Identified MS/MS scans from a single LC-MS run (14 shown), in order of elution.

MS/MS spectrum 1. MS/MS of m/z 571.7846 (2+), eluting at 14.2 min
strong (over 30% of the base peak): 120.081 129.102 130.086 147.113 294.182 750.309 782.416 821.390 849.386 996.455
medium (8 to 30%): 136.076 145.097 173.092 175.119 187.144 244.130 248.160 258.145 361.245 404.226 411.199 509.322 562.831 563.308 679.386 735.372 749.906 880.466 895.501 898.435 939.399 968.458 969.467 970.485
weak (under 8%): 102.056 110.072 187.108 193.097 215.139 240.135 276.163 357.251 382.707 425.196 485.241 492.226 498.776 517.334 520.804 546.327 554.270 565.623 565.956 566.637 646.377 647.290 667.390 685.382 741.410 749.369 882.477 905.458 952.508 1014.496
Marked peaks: y(1) at 147.11 | y(2) at 294.18 | y(7)²⁺ at 404.23 | b(8) at 849.39 | b(8)²⁺ at 425.20 | b(9) at 996.46 | y(1)-H2O at 129.10 | y(1)-NH3 at 130.09 | a(2) at 193.10 | a(8) at 821.39 | a(9) at 968.46 | imm F at 120.08 | imm Y at 136.08 | a(9) M+1 at 969.47
Peptide call: GYDRGSNVFK
Probability correct: 99%
Modifications: none | Theoretical neutral mass: 1141.5516 Da | Precursor mass error: +2.6 ppm | Matched intensity: 52% | Protein's organism: Cellulophaga lytica | Neutral mass: 1141.555 Da

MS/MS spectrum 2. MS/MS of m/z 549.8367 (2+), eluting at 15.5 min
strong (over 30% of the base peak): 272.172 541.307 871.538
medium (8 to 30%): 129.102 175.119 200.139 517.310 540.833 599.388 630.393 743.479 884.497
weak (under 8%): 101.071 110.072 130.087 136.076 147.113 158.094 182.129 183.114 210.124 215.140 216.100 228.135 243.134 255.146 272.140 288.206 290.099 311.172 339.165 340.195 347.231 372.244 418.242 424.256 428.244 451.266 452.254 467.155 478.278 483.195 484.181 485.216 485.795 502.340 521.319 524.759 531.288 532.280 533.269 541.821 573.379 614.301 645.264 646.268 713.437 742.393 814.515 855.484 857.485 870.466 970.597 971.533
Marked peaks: y(1) at 175.12 | y(3) at 418.24 | y(4) at 517.31 | y(5) at 630.39 | y(6) at 743.48 | y(6)²⁺ at 372.24 | y(7) at 814.52 | y(8) at 871.54 | y(9) at 970.60 | b(2) at 228.14 | y(1)-NH3 at 158.09 | b(2)-H2O at 210.12 | b(4)-NH3 at 339.17 | b(5)-H2O at 451.27 | b(5)-NH3 at 452.25 | a(1) at 101.07 | a(2) at 200.14 | precursor-H2O²⁺ at 540.83
Peptide call: QVGAIIVKDR
Probability correct: 99%
Modifications: none | Theoretical neutral mass: 1097.6557 Da | Precursor mass error: +2.9 ppm | Matched intensity: 33% | Protein's organism: Cellulophaga lytica | Neutral mass: 1097.659 Da

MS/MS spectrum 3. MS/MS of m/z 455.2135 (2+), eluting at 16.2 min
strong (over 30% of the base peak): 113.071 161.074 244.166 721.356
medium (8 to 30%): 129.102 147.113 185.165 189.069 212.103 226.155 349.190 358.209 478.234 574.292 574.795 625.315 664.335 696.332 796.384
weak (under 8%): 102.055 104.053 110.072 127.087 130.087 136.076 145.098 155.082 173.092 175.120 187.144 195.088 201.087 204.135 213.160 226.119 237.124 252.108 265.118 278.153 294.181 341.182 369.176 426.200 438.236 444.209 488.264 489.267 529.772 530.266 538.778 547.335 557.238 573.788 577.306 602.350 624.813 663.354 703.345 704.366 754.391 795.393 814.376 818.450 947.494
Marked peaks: y(1) at 147.11 | y(2) at 278.15 | y(3) at 349.19 | y(4) at 478.23 | y(5) at 577.31 | y(6) at 664.34 | y(7) at 721.36 | b(2) at 189.07 | y(1)-H2O at 129.10 | y(1)-NH3 at 130.09 | y(7)-H2O at 703.35 | a(2) at 161.07 | imm E at 102.06 | imm M at 104.05
Peptide call: GMGSVEAMK
Probability correct: 99%
Modifications: none | Theoretical neutral mass: 908.4096 Da | Precursor mass error: +3.2 ppm | Matched intensity: 36% | Protein's organism: Cellulophaga lytica | Neutral mass: 908.412 Da

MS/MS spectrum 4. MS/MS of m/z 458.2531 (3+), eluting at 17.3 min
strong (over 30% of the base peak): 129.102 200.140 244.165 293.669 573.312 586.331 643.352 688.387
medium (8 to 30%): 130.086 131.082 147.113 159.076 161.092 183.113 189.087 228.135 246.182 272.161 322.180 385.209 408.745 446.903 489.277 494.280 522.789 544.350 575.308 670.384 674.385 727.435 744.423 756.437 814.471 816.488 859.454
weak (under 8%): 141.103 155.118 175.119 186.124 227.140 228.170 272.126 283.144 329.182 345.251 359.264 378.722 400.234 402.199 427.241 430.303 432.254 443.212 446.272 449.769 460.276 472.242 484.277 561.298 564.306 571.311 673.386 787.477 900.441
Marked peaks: y(1) at 147.11 | y(2) at 246.18 | y(3) at 359.26 | y(4) at 430.30 | y(5) at 544.35 | y(6) at 673.39 | y(7) at 744.42 | y(8) at 859.45 | y(9)²⁺ at 494.28 | y(10)²⁺ at 522.79 | y(11)²⁺ at 573.31 | b(2) at 228.14 | b(3) at 329.18 | y(1)-H2O at 129.10 | y(1)-NH3 at 130.09 | y(11)-H2O²⁺ at 564.31 | a(2) at 200.14 | internal-ITG at 272.16 | internal-TGKD at 402.20
Peptide call: NITGKDAENALVK
Probability correct: 99%
Modifications: none | Theoretical neutral mass: 1371.7358 Da | Precursor mass error: +1.2 ppm | Matched intensity: 34% | Protein's organism: Cellulophaga lytica | Neutral mass: 1371.737 Da
Apparently also in the isolation window: VKLDDVVK (2+), giving b(2) at 228.17 | y(3) at 345.25 | y(4) at 460.28 | b(5) at 571.31 | y(6) at 688.39 | y(7) at 816.49

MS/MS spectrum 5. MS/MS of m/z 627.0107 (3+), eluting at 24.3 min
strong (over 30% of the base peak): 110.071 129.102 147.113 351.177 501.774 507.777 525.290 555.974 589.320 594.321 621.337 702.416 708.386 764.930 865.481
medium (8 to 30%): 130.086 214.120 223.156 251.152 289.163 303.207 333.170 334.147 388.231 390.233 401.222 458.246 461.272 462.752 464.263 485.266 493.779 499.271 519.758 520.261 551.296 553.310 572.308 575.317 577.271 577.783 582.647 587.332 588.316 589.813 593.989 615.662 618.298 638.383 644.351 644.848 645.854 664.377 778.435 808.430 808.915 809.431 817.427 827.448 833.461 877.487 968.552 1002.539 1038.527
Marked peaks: y(1) at 147.11 | y(3) at 303.21 | y(4) at 390.23 | y(5) at 461.27 | y(7) at 702.42 | y(8) at 865.48 | y(9) at 1002.54 | y(9)²⁺ at 501.77 | y(13)²⁺ at 708.39 | y(14)²⁺ at 764.93 | y(15)²⁺ at 833.46 | y(15)³⁺ at 555.97 | y(16)³⁺ at 593.99 | b(2) at 214.12 | b(3) at 351.18 | b(4) at 464.26 | b(8) at 877.49 | b(9)²⁺ at 507.78 | b(11)²⁺ at 645.85 | b(15)²⁺ at 817.43 | y(1)-H2O at 129.10 | y(1)-NH3 at 130.09 | y(6)-NH3 at 572.31 | b(3)-H2O at 333.17 | b(3)-NH3 at 334.15 | b(9)-NH3²⁺ at 499.27 | b(15)-H2O²⁺ at 808.43 | b(15)-NH3²⁺ at 808.92 | precursor-NH3³⁺ at 621.34 | internal-HI-CO at 223.16 | internal-HI at 251.15 | imm H at 110.07 | y(16)³⁺ M+1 at 594.32
Peptide call: VNHIKDAVHYLQASGVK
Probability correct: 99%
Modifications: none | Theoretical neutral mass: 1878.0112 Da | Precursor mass error: -0.5 ppm | Matched intensity: 69% | Protein's organism: Cellulophaga lytica | Neutral mass: 1878.010 Da

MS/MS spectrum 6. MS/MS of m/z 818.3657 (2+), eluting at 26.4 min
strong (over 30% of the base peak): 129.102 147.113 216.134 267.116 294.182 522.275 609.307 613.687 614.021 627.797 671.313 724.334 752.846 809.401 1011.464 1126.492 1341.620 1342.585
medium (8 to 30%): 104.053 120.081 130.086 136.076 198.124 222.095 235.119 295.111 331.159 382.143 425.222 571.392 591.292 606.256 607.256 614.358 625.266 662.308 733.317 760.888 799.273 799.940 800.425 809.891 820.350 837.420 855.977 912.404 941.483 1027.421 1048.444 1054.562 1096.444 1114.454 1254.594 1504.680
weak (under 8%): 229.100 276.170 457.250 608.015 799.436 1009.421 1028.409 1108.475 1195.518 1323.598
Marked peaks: y(1) at 147.11 | y(2) at 294.18 | y(3) at 425.22 | y(4) at 522.28 | y(5) at 609.31 | y(6) at 724.33 | y(7) at 837.42 | y(8) at 1011.46 | y(9) at 1126.49 | y(10) at 1254.59 | y(10)²⁺ at 627.80 | y(11) at 1341.62 | y(11)²⁺ at 671.31 | y(12) at 1504.68 | y(12)²⁺ at 752.85 | b(2) at 295.11 | b(3) at 382.14 | b(5) at 625.27 | b(7) at 912.40 | b(8) at 1027.42 | b(9) at 1114.45 | b(10)²⁺ at 606.26 | y(1)-H2O at 129.10 | y(1)-NH3 at 130.09 | y(2)-H2O at 276.17 | y(5)-H2O at 591.29 | y(9)-H2O at 1108.48 | y(11)-H2O at 1323.60 | y(11)-H2O²⁺ at 662.31 | b(5)-H2O at 607.26 | b(8)-H2O at 1009.42 | b(9)-H2O at 1096.44 | a(2) at 267.12 | internal-SK-H2O at 198.12 | internal-SK at 216.13 | internal-PM at 229.10 | internal-SKD at 331.16 | imm M at 104.05 | imm F at 120.08 | imm Y at 136.08
Peptide call: MYSKDC[+71.0371]LDSPMFK
Probability correct: 90%
Protein's organism: Cellulophaga lytica | Neutral mass: 1634.717 Da

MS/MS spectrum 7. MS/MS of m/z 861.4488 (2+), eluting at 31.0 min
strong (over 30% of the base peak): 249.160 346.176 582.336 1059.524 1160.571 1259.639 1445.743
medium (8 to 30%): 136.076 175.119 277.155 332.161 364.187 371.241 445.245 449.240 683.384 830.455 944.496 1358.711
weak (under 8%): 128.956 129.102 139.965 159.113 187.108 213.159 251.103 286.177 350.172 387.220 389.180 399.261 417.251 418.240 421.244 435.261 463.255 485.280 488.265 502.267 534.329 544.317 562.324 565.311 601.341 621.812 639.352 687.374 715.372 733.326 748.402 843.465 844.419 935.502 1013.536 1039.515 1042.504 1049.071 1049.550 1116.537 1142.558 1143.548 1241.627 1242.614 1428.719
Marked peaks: y(1) at 175.12 | y(3) at 371.24 | y(4) at 485.28 | y(5) at 582.34 | y(6) at 683.38 | y(7) at 830.46 | y(8) at 944.50 | y(9) at 1059.52 | y(10) at 1160.57 | y(11) at 1259.64 | y(12) at 1358.71 | y(13) at 1445.74 | b(2) at 277.16 | b(3) at 364.19 | b(4) at 463.26 | b(5) at 562.32 | b(9) at 1039.52 | y(5)-NH3 at 565.31 | y(9)-NH3 at 1042.50 | y(10)-H2O at 1142.56 | y(10)-NH3 at 1143.55 | y(11)-H2O at 1241.63 | y(11)-NH3 at 1242.61 | y(11)-NH3²⁺ at 621.81 | y(13)-NH3 at 1428.72 | b(3)-H2O at 346.18 | b(4)-H2O at 445.25 | b(5)-H2O at 544.32 | a(2) at 249.16 | a(4) at 435.26 | a(5) at 534.33 | internal-SV-CO at 159.11 | internal-SV at 187.11 | internal-YS at 251.10 | internal-SVV at 286.18 | internal-YSV-H2O at 332.16 | internal-YSV at 350.17 | internal-YSVV at 449.24 | imm Y at 136.08
Peptide call: IYSVVTDNFTPNPVR
Probability correct: 99%
Modifications: none | Theoretical neutral mass: 1720.8784 Da | Precursor mass error: +2.7 ppm | Matched intensity: 89% | Protein's organism: Cellulophaga lytica | Neutral mass: 1720.883 Da

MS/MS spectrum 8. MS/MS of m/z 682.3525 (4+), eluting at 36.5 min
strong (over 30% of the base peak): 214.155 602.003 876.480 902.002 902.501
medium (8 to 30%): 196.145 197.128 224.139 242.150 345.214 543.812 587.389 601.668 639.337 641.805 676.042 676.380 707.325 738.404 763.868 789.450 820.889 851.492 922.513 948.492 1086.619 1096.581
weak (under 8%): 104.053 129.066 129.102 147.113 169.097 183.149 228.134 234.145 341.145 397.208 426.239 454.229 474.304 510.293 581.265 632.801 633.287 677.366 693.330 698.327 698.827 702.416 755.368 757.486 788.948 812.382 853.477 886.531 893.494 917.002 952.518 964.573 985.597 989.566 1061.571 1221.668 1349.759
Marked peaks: y(4) at 474.30 | y(5) at 587.39 | y(6) at 702.42 | y(7) at 789.45 | y(8) at 876.48 | y(9) at 989.57 | y(10) at 1086.62 | y(10)²⁺ at 543.81 | b(5) at 581.27 | b(12)²⁺ at 641.81 | b(13)²⁺ at 707.33 | b(14)²⁺ at 763.87 | b(15)²⁺ at 820.89 | b(12)-H2O²⁺ at 632.80 | b(12)-NH3²⁺ at 633.29 | b(13)-H2O²⁺ at 698.33 | b(15)-NH3²⁺ at 812.38 | imm M at 104.05 | b(13)-H2O²⁺ M+1 at 698.83
Peptide call: HSENLKDSNSVAMLNPLSSDLSVLR
Probability correct: 90%
Modifications: none | Theoretical neutral mass: 2725.3705 Da | Precursor mass error: +3.8 ppm | Matched intensity: 30% | Protein's organism: Cellulophaga lytica | Neutral mass: 2725.381 Da

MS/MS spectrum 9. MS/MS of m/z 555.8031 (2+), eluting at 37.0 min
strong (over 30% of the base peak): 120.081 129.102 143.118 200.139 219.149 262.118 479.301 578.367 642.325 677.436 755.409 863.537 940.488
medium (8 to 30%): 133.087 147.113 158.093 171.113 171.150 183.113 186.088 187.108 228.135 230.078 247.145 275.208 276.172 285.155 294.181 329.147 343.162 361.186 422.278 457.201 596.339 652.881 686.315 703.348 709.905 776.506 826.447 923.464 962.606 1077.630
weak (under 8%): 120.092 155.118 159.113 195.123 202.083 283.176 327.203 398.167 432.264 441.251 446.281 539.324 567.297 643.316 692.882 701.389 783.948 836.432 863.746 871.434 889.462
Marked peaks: y(1) at 147.11 | y(2) at 294.18 | y(3) at 441.25 | y(5) at 642.33 | y(6) at 755.41 | y(7) at 826.45 | y(8) at 940.49 | b(2) at 171.11 | b(3) at 285.16 | y(1)-H2O at 129.10 | y(2)-H2O at 276.17 | y(8)-NH3 at 923.46 | a(2) at 143.12 | imm F at 120.08
Peptide call: AVNALSNFFK
Probability correct: 99%
Modifications: none | Theoretical neutral mass: 1109.5869 Da | Precursor mass error: +4.2 ppm | Matched intensity: 34% | Protein's organism: Cellulophaga lytica | Neutral mass: 1109.592 Da
Apparently also in the isolation window: VFNINDVSVVVGFKK (3+), giving b(2) at 247.15 | y(2) at 275.21 | b(3) at 361.19 | y(3) at 422.28 | y(4) at 479.30 | y(5) at 578.37 | y(6) at 677.44 | y(7) at 776.51 | y(8) at 863.54 | y(9) at 962.61 | y(10) at 1077.63

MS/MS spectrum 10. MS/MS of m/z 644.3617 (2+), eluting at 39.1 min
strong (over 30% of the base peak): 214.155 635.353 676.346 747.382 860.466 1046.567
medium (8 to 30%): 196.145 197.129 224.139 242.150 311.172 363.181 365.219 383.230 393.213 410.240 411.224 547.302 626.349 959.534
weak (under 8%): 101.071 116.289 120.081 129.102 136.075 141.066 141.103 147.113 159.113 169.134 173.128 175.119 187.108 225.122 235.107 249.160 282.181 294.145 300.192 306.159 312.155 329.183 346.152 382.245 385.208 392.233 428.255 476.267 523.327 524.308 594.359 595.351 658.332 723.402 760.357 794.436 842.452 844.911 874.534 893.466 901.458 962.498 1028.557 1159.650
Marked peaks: y(1) at 175.12 | y(2) at 306.16 | y(3) at 363.18 | y(4) at 476.27 | y(5) at 547.30 | y(6) at 676.35 | y(7) at 747.38 | y(8) at 860.47 | y(9) at 959.53 | y(10) at 1046.57 | y(11) at 1159.65 | b(2) at 242.15 | b(3) at 329.18 | b(4) at 428.26 | y(3)-NH3 at 346.15 | y(6)-H2O at 658.33 | y(8)-H2O at 842.45 | y(10)-H2O at 1028.56 | b(2)-H2O at 224.14 | b(2)-NH3 at 225.12 | b(3)-H2O at 311.17 | b(3)-NH3 at 312.16 | b(4)-H2O at 410.24 | b(4)-NH3 at 411.22 | b(5)-H2O at 523.33 | b(5)-NH3 at 524.31 | b(6)-H2O at 594.36 | b(6)-NH3 at 595.35 | b(7)-H2O at 723.40 | b(8)-H2O at 794.44 | a(1) at 101.07 | a(2) at 214.16 | precursor-H2O²⁺ at 635.35 | internal-SV-CO at 159.11 | internal-SV at 187.11 | internal-LSV-H2O at 282.18 | internal-LSV at 300.19 | internal-LAEA at 385.21
Peptide call: QLSVLAEAIGMR
Probability correct: 99%
Modifications: none | Theoretical neutral mass: 1286.7017 Da | Precursor mass error: +5.6 ppm | Matched intensity: 82% | Protein's organism: Cellulophaga lytica | Neutral mass: 1286.709 Da

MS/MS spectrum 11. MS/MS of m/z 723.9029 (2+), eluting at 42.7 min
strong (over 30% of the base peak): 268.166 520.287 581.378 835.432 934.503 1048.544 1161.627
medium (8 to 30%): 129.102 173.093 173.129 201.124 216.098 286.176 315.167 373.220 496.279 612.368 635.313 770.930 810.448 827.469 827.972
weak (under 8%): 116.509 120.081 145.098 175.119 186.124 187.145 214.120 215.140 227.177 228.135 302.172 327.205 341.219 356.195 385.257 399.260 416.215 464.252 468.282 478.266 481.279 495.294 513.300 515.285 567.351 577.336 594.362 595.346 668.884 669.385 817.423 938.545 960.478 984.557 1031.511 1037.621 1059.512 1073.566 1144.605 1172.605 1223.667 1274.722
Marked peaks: y(1) at 175.12 | y(3) at 373.22 | y(4) at 520.29 | y(5) at 635.31 | y(7) at 835.43 | y(8) at 934.50 | y(9) at 1048.54 | y(10) at 1161.63 | y(11) at 1274.72 | b(2) at 173.09 | b(3) at 286.18 | b(4) at 399.26 | b(5) at 513.30 | b(6) at 612.37 | y(3)-NH3 at 356.20 | y(7)-H2O at 817.42 | y(9)-NH3 at 1031.51 | y(10)-NH3 at 1144.61 | b(3)-H2O at 268.17 | b(5)-H2O at 495.29 | b(5)-NH3 at 496.28 | b(6)-H2O at 594.36 | b(6)-NH3 at 595.35 | a(2) at 145.10 | internal-IS-CO at 173.13 | internal-NV-CO at 186.12 | internal-TI-CO at 187.15 | internal-IS at 201.12 | internal-NV at 214.12 | internal-TI at 215.14 | internal-IL at 227.18 | internal-LN at 228.14 | internal-LNV at 327.21 | internal-ILN at 341.22 | imm F at 120.08
Peptide call: ATILNVISDFPTR
Probability correct: 99%
Modifications: none | Theoretical neutral mass: 1445.7878 Da | Precursor mass error: +2.4 ppm | Matched intensity: 72% | Protein's organism: Cellulophaga lytica | Neutral mass: 1445.791 Da

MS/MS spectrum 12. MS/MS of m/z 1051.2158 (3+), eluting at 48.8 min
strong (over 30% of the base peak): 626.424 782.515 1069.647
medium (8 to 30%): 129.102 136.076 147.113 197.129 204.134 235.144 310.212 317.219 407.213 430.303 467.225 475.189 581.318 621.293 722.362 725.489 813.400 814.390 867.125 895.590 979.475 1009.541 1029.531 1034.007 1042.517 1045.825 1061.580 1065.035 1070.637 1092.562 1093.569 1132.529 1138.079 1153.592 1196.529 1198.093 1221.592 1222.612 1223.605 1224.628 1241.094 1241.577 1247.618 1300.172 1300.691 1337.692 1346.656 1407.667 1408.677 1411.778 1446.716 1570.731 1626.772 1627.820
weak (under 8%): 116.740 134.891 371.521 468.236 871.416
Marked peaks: y(1) at 147.11 | y(2) at 204.13 | y(3) at 317.22 | y(4) at 430.30 | y(6) at 626.42 | y(7) at 725.49 | y(8) at 782.52 | y(10) at 1069.65 | b(3) at 407.21 | b(8) at 979.48 | b(9) at 1092.56 | b(10) at 1221.59 | b(12) at 1407.67 | b(13) at 1570.73 | y(1)-H2O at 129.10 | internal-VP at 197.13 | internal-PVI at 310.21 | imm Y at 136.08 | b(9) M+1 at 1093.57 | b(12) M+1 at 1408.68
Peptide call: KMFPC[+71.0371]STLLEGEYGLNDLC[+71.0371]IGVPVILGK
Probability correct: 90%
Protein's organism: Cellulophaga lytica | Neutral mass: 3150.626 Da

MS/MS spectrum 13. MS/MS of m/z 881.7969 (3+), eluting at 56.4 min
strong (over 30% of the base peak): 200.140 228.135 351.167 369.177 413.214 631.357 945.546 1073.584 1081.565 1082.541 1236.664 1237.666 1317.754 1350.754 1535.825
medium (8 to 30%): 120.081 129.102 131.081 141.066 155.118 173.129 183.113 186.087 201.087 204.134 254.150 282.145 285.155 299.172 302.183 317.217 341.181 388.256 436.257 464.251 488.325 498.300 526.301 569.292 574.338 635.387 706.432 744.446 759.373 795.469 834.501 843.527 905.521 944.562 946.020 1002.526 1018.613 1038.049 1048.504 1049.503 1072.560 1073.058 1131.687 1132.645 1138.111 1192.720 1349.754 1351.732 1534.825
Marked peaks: y(2) at 204.13 | y(5) at 488.33 | y(6) at 635.39 | y(7) at 706.43 | y(9) at 905.52 | y(10) at 1018.61 | y(11) at 1131.69 | y(13) at 1317.75 | y(19)²⁺ at 1002.53 | y(20)²⁺ at 1038.05 | y(21)²⁺ at 1081.57 | y(22)²⁺ at 1138.11 | b(3) at 282.15 | b(4) at 369.18 | b(6) at 569.29 | y(1)-H2O at 129.10 | y(21)-H2O²⁺ at 1072.56 | y(21)-NH3²⁺ at 1073.06 | b(4)-H2O at 351.17 | b(5)-H2O at 464.25 | a(2) at 183.11 | a(3) at 254.15 | a(4) at 341.18 | imm F at 120.08
Peptide call: (-17.03)-QVASISANNDETIGELIAQAFGKVGK
Probability correct: 99%
Modifications: cyclisation to pyroglutamate on the N-terminus | Theoretical neutral mass: 2642.3552 Da | Precursor mass error: +5.2 ppm | Matched intensity: 34% | Protein's organism: Cellulophaga lytica | Neutral mass: 2642.369 Da

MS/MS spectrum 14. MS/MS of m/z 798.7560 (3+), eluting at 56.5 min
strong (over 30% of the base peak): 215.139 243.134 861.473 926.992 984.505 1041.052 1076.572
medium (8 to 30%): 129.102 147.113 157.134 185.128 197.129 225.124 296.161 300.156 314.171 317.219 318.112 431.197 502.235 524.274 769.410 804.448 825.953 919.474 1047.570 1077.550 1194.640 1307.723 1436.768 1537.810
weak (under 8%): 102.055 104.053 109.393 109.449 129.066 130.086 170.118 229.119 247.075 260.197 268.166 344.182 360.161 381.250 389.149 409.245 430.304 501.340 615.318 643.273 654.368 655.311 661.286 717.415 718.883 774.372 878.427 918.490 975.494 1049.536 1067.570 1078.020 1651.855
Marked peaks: y(1) at 147.11 | y(2) at 260.20 | y(3) at 317.22 | y(4) at 430.30 | y(5) at 501.34 | y(7) at 717.42 | y(8) at 804.45 | y(9) at 919.47 | y(10) at 1047.57 | y(11) at 1194.64 | y(12) at 1307.72 | y(12)²⁺ at 654.37 | y(13) at 1436.77 | y(13)²⁺ at 718.88 | y(14) at 1537.81 | y(14)²⁺ at 769.41 | y(15)²⁺ at 825.95 | y(16)²⁺ at 861.47 | y(17)²⁺ at 926.99 | y(18)²⁺ at 984.51 | y(19)²⁺ at 1041.05 | y(20)²⁺ at 1076.57 | b(2) at 243.13 | b(3) at 314.17 | y(1)-H2O at 129.10 | y(1)-NH3 at 130.09 | y(18)-H2O²⁺ at 975.49 | y(20)-H2O²⁺ at 1067.57 | b(2)-H2O at 225.12 | b(3)-H2O at 296.16 | b(4)-H2O at 409.25 | b(5)-H2O at 524.27 | b(6)-H2O at 655.31 | a(1) at 102.06 | a(2) at 215.14 | internal-IA-CO at 157.13 | internal-IA at 185.13 | internal-LD at 229.12 | internal-DM at 247.08 | internal-ALD at 300.16 | internal-DMA at 318.11 | internal-ITE at 344.18 | internal-LDM at 360.16 | internal-ALDM at 431.20 | imm M at 104.05
Peptide call: EIALDMAITELFKDSSEAIGIK
Probability correct: 99%
Modifications: none | Theoretical neutral mass: 2393.2400 Da | Precursor mass error: +2.6 ppm | Matched intensity: 87% | Protein's organism: Cellulophaga lytica | Neutral mass: 2393.246 Da

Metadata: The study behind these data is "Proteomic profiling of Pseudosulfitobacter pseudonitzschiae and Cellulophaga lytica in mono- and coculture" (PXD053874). Species listed for the study: Cellulophaga lytica and Pseudosulfitobacter pseudonitzschiae. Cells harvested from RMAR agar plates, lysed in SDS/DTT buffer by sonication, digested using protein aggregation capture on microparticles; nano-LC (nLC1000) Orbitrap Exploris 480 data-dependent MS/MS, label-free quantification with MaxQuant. Conditions of this sample: material: cells from agar colonies; medium: RMAR agar (1.2% agar). The proteins had been digested by trypsin. Fragmentation: HCD; instrument: Orbitrap Exploris 480.